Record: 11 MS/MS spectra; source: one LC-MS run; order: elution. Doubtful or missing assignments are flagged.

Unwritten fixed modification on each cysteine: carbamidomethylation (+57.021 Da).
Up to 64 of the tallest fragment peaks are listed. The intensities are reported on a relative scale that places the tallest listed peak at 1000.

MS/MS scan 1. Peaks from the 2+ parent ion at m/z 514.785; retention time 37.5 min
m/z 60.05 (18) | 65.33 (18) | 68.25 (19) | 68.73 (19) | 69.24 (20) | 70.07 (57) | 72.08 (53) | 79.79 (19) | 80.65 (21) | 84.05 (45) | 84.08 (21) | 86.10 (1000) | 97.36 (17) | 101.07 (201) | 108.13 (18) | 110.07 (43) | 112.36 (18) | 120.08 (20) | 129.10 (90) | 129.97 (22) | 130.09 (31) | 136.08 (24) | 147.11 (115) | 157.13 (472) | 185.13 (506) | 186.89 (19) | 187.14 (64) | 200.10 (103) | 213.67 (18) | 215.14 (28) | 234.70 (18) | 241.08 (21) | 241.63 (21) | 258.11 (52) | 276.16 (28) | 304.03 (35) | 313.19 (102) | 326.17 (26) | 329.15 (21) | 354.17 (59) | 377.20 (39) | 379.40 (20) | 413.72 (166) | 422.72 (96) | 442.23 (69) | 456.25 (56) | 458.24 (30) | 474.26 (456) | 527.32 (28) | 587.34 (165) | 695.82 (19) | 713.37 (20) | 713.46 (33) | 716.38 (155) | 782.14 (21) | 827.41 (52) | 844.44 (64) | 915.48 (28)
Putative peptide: LAQELPTEK
Probability: 0.99
Labelled peaks: 147.11 -> y1+ +K; 276.16 -> y2+ +E; 377.20 -> y3+ +T; 474.26 -> y4+ +P; 587.34 -> y5+ +L; 716.38 -> y6+ +E; 844.44 -> y7+ +Q; 422.72 -> y7++; 915.48 -> y8+ +A; 458.24 -> y8++; 185.13 -> b2+ +LA; 313.19 -> b3+ +Q; 442.23 -> b4+ +E; 129.10 -> y1-H2O+; 130.09 -> y1-NH3+; 456.25 -> y4-H2O+; 827.41 -> y7-NH3+; 413.72 -> y7-H2O++; 157.13 -> a2+; 200.10 -> internal AQ; 258.11 -> internal QE; 329.15 -> internal AQE; 70.07 -> P immonium; 84.05 -> E-H2O immonium; 84.08 -> K-NH3 immonium; 86.10 -> L/I immonium; 101.07 -> Q immonium

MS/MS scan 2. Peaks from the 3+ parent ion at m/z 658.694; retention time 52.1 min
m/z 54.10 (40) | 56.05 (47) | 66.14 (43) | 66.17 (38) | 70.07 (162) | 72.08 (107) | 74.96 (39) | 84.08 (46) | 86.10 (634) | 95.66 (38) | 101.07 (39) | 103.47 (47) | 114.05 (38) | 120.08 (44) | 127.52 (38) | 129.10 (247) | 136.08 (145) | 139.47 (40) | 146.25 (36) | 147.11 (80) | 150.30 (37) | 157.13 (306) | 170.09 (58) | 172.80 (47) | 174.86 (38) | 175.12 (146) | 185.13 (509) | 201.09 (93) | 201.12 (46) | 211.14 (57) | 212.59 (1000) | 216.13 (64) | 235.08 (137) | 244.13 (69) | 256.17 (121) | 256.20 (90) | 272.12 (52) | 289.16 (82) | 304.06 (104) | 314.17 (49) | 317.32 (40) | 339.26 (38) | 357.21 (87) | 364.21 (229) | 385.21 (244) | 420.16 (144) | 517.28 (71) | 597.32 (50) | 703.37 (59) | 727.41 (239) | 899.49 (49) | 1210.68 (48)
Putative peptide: LAAELAYGKDSKPLVENR
Probability: 0.90
Labelled peaks: 175.12 -> y1+ +R; 289.16 -> y2+ +N; 517.28 -> y4+ +VE; 727.41 -> y6+ +PL; 364.21 -> y6++; 703.37 -> y12++; 597.32 -> y16+++; 185.13 -> b2+ +LA; 256.17 -> b3+ +A; 385.21 -> b4+ +E; 899.49 -> b9-H2O+; 157.13 -> a2+; 357.21 -> a4+; 201.09 -> internal AE; 211.14 -> internal PL; 216.13 -> internal SK; 244.13 -> internal KD; 272.12 -> internal AAE; 314.17 -> internal AEL; 70.07 -> P immonium; 72.08 -> V immonium; 84.08 -> K-NH3 immonium; 86.10 -> L/I immonium; 136.08 -> Y immonium

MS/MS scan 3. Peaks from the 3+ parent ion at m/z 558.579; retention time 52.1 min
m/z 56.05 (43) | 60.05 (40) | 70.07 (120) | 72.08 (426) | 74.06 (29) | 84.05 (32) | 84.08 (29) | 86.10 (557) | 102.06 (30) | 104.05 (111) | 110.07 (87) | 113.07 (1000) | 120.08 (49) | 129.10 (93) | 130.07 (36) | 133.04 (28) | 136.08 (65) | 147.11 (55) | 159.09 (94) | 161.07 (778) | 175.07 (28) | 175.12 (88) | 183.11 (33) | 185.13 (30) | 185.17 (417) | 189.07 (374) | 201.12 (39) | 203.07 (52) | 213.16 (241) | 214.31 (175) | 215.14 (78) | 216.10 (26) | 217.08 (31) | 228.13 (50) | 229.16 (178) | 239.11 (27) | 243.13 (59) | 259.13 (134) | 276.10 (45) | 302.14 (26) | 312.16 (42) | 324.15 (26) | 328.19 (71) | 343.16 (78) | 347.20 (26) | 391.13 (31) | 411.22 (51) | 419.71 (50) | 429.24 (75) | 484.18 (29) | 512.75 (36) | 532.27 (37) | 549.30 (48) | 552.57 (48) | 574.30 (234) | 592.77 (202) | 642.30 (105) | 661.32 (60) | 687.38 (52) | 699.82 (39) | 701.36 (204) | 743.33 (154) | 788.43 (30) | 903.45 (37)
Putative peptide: GMSDVCWHPEQATR
Probability: 0.99
Labelled peaks: 175.12 -> y1+ +R; 347.20 -> y3+ +AT; 701.36 -> y6+ +PEQ; 419.71 -> y7++ +H; 512.75 -> y8++ +W; 592.77 -> y9++ +C; 642.30 -> y10++ +V; 699.82 -> y11++ +D; 743.33 -> y12++ +S; 189.07 -> b2+ +GM; 276.10 -> b3+ +S; 391.13 -> b4+ +D; 161.07 -> a2+; 552.57 -> precursor-H2O+++; 302.14 -> internal SDV; 484.18 -> internal CWH; 60.05 -> S immonium; 70.07 -> P immonium; 72.08 -> V immonium; 74.06 -> T immonium; 84.05 -> E-H2O immonium; 102.06 -> E immonium; 104.05 -> M immonium; 110.07 -> H immonium; 133.04 -> C(cam) immonium; 159.09 -> W immonium
Likely interfering peptide: VLDTLEGNVR (2+, m/z 558.31): 213.16 -> b2+; 328.19 -> b3+; 429.24 -> b4+; 574.30 -> y5+; 687.38 -> y6+; 788.43 -> y7+; 903.45 -> y8+

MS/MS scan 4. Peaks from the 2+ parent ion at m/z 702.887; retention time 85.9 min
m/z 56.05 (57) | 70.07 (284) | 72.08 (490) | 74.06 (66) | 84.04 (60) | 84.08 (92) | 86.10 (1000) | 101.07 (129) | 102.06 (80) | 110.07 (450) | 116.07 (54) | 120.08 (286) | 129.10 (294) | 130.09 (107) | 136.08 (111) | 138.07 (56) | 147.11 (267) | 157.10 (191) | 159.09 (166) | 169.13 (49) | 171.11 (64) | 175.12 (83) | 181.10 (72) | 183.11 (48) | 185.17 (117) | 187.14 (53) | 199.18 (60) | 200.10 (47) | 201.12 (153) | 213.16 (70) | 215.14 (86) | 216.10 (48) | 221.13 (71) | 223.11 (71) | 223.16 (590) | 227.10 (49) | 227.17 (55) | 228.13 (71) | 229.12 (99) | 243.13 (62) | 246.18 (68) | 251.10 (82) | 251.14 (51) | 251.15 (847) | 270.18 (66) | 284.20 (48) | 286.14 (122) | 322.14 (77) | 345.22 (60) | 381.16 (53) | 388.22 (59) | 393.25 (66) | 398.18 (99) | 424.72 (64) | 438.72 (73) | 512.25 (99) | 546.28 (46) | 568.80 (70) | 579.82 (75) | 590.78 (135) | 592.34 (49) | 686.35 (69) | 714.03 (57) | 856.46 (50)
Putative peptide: HISQSFIAQFVK
Probability: 0.90
Labelled peaks: 147.11 -> y1+ +K; 246.18 -> y2+ +V; 393.25 -> y3+ +F; 592.34 -> y5+ +AQ; 251.15 -> b2+ +HI; 129.10 -> y1-H2O+; 130.09 -> y1-NH3+; 223.16 -> a2+; 183.11 -> internal IS-H2O; 200.10 -> internal AQ; 201.12 -> internal IS; 216.10 -> internal SQ; 72.08 -> V immonium; 84.04 -> Q-NH3 immonium; 84.08 -> K-NH3 immonium; 86.10 -> L/I immonium; 101.07 -> Q immonium; 110.07 -> H immonium; 120.08 -> F immonium

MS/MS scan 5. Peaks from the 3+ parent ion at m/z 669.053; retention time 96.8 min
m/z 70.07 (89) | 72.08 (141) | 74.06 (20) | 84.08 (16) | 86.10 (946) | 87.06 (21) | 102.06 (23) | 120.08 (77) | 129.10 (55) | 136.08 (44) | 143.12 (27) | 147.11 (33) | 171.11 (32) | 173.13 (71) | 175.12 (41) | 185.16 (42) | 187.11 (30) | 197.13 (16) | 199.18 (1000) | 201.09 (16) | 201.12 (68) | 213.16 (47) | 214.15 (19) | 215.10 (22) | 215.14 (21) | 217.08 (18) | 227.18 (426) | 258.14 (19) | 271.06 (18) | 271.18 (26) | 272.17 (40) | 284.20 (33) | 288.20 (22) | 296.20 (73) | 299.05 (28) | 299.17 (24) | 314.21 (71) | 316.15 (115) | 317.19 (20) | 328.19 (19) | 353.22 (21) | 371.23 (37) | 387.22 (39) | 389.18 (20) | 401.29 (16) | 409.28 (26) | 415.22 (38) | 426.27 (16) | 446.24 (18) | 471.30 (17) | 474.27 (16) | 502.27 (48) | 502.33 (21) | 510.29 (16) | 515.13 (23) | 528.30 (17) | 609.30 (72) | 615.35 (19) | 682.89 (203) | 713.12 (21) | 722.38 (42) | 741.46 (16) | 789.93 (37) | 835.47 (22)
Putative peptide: LISIDVPGGELAANIAAKPR
Probability: 0.90
Labelled peaks: 175.12 -> y1+ +R; 272.17 -> y2+ +P; 471.30 -> y4+ +AK; 682.89 -> y14++; 789.93 -> y16++ +DV; 227.18 -> b2+ +LI; 314.21 -> b3+ +S; 296.20 -> b3-H2O+; 409.28 -> b4-H2O+; 199.18 -> a2+; 173.13 -> internal IS-CO; 187.11 -> internal DV-CO; 197.13 -> internal VP; 201.12 -> internal IS; 215.10 -> internal DV; 271.18 -> internal AAK; 299.17 -> internal ANI; 316.15 -> internal SID; 328.19 -> internal IDV; 415.22 -> internal SIDV; 70.07 -> P immonium; 72.08 -> V immonium; 84.08 -> K-NH3 immonium; 86.10 -> L/I immonium; 87.06 -> N immonium; 102.06 -> E immonium

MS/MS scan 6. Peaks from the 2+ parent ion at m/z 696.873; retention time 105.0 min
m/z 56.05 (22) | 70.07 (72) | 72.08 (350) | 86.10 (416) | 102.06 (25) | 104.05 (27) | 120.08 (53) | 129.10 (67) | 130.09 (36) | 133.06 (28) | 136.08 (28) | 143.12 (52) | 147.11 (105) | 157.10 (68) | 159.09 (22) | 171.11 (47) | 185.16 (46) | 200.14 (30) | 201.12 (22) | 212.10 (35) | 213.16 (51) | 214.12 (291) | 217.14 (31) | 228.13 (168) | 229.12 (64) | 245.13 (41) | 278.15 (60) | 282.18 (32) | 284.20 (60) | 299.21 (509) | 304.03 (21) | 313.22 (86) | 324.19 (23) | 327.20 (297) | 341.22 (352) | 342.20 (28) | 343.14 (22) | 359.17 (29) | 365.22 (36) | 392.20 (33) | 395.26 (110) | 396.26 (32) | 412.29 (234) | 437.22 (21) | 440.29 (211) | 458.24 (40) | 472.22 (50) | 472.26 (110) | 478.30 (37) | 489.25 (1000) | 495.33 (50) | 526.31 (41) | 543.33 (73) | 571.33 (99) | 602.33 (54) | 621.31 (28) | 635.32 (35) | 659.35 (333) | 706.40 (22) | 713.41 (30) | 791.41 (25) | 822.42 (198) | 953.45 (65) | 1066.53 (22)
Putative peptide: VGGLLMYGIPNMK
Probability: 0.99
Labelled peaks: 147.11 -> y1+ +K; 278.15 -> y2+ +M; 392.20 -> y3+ +N; 489.25 -> y4+ +P; 602.33 -> y5+ +I; 659.35 -> y6+ +G; 822.42 -> y7+ +Y; 953.45 -> y8+ +M; 1066.53 -> y9+ +L; 157.10 -> b2+ +VG; 214.12 -> b3+ +G; 327.20 -> b4+ +L; 440.29 -> b5+ +L; 571.33 -> b6+ +M; 791.41 -> b8+ +YG; 130.09 -> y1-NH3+; 472.22 -> y4-NH3+; 129.10 -> a2+; 299.21 -> a4+; 412.29 -> a5+; 543.33 -> a6+; 143.12 -> internal GL-CO; 171.11 -> internal GL; 212.10 -> internal PN; 217.14 -> internal LM-CO; 228.13 -> internal GGL; 245.13 -> internal LM; 284.20 -> internal GLL; 341.22 -> internal GGLL; 343.14 -> internal PNM; 70.07 -> P immonium; 72.08 -> V immonium; 86.10 -> L/I immonium; 104.05 -> M immonium; 136.08 -> Y immonium

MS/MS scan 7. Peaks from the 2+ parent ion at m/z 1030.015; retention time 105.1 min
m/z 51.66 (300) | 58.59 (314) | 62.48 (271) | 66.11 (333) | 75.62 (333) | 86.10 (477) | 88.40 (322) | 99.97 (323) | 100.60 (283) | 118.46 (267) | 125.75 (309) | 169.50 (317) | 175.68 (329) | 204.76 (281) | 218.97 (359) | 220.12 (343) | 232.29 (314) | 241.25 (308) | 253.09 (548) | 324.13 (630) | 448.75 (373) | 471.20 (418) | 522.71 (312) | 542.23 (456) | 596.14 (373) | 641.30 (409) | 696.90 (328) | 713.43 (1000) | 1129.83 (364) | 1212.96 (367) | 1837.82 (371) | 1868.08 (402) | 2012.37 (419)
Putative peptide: DHAFAVYPSVEDALVAAQR
Probability: 0.90
Labelled peaks: 253.09 -> b2+ +DH; 324.13 -> b3+ +A; 471.20 -> b4+ +F; 542.23 -> b5+ +A; 641.30 -> b6+ +V; 86.10 -> L/I immonium

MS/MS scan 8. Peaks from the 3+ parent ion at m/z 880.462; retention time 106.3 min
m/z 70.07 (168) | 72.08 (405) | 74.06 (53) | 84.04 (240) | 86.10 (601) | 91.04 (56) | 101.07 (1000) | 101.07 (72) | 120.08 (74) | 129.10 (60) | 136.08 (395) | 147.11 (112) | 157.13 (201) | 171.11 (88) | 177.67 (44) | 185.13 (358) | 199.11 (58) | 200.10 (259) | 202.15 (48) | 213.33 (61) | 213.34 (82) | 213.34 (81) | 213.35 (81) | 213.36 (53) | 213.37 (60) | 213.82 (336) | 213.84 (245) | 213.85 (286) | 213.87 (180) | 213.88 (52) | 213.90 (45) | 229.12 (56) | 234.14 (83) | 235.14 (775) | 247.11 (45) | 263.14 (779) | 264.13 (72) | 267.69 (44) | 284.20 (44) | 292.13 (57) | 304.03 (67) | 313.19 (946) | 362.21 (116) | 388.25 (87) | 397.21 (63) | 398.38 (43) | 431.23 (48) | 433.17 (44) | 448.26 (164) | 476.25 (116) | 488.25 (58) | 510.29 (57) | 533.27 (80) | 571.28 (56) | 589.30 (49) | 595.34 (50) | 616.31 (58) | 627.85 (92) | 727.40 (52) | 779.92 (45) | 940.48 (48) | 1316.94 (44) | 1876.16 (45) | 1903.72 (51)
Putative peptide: LAQYGTTSFLPTIITQHQELYSK
Probability: 0.90
Labelled peaks: 147.11 -> y1+ +K; 74.06 -> y1++; 234.14 -> y2+ +S; 397.21 -> y3+ +Y; 199.11 -> y3++; 510.29 -> y4+ +L; 185.13 -> b2+ +LA; 313.19 -> b3+ +Q; 476.25 -> b4+ +Y; 533.27 -> b5+ +G; 129.10 -> y1-H2O+; 616.31 -> b6-H2O+; 157.13 -> a2+; 448.26 -> a4+; 70.07 -> P immonium; 84.04 -> E-H2O immonium; 86.10 -> L/I immonium; 101.07 -> Q immonium; 120.08 -> F immonium; 136.08 -> Y immonium

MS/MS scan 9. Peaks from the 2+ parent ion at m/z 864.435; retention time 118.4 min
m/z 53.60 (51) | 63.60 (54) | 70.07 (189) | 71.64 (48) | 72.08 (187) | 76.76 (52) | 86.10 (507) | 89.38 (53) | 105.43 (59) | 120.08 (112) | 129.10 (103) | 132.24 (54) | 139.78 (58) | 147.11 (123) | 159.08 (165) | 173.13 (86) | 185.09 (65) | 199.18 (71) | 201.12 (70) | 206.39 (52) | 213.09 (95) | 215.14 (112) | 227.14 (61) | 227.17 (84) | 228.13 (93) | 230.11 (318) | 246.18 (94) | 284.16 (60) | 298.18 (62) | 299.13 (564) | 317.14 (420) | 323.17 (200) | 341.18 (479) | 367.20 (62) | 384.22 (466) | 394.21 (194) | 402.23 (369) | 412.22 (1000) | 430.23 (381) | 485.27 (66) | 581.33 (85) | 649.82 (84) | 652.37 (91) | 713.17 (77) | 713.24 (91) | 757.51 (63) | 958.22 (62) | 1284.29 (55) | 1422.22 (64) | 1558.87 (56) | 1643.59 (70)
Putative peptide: TGASIPDWFSYTGVVK
Probability: 0.90
Labelled peaks: 147.11 -> y1+ +K; 246.18 -> y2+ +V; 649.82 -> y11++; 159.08 -> b2+ +TG; 230.11 -> b3+ +A; 317.14 -> b4+ +S; 430.23 -> b5+ +I; 129.10 -> y1-H2O+; 299.13 -> b4-H2O+; 412.22 -> b5-H2O+; 402.23 -> a5+; 173.13 -> internal SI-CO; 185.09 -> internal PD-CO; 201.12 -> internal SI; 213.09 -> internal PD; 298.18 -> internal SIP; 70.07 -> P immonium; 72.08 -> V immonium; 86.10 -> L/I immonium; 120.08 -> F immonium

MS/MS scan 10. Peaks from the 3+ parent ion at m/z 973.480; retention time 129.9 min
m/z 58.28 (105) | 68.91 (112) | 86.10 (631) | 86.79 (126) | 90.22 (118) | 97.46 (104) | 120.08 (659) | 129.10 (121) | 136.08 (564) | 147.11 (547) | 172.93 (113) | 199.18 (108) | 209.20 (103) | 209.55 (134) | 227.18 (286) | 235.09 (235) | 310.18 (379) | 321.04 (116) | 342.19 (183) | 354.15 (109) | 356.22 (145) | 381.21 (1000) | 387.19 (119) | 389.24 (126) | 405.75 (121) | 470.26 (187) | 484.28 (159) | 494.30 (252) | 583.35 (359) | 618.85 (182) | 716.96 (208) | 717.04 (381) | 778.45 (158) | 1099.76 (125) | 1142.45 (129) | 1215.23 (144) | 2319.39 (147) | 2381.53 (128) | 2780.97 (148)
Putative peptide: ILEQVGGDQGLSNFDYGFAENGLIAYK
Probability: 0.90
Labelled peaks: 147.11 -> y1+ +K; 310.18 -> y2+ +Y; 381.21 -> y3+ +A; 494.30 -> y4+ +I; 778.45 -> y7+ +NGL; 227.18 -> b2+ +IL; 356.22 -> b3+ +E; 484.28 -> b4+ +Q; 583.35 -> b5+ +V; 129.10 -> y1-H2O+; 199.18 -> a2+; 470.26 -> internal LEQV; 86.10 -> L/I immonium; 120.08 -> F immonium; 136.08 -> Y immonium

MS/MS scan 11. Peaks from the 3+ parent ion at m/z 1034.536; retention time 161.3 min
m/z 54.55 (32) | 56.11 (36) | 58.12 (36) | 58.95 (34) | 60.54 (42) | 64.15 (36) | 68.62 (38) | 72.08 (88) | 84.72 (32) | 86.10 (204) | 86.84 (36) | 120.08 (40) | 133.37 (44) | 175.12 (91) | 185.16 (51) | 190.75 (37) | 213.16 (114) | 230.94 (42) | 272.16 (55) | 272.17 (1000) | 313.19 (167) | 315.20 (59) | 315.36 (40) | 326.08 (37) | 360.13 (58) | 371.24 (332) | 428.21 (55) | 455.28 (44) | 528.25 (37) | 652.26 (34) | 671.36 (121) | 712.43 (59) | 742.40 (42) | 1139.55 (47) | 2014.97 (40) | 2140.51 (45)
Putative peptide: VLIGSLQTQQGINACQALSDVYANWVPR
Probability: 0.60
Labelled peaks: 175.12 -> y1+ +R; 272.17 -> y2+ +P; 371.24 -> y3+ +V; 671.36 -> y5+ +NW; 742.40 -> y6+ +A; 213.16 -> b2+ +VL; 185.16 -> a2+; 313.19 -> internal QAL; 360.13 -> internal ACQ; 72.08 -> V immonium; 86.10 -> L/I immonium

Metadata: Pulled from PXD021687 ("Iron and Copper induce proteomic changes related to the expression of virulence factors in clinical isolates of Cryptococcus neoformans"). Sample species: Cryptococcus neoformans VNI. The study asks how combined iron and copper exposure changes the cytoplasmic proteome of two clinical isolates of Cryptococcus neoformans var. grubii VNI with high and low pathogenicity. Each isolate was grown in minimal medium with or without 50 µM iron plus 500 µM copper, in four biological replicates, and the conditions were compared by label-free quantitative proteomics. Recorded for this sample: strain: clinical isolate 2807 (VNI); material: cytoplasmic protein extract of yeast cells; medium: minimal medium. The enzyme used for digestion was trypsin. Run on Q Exactive HF.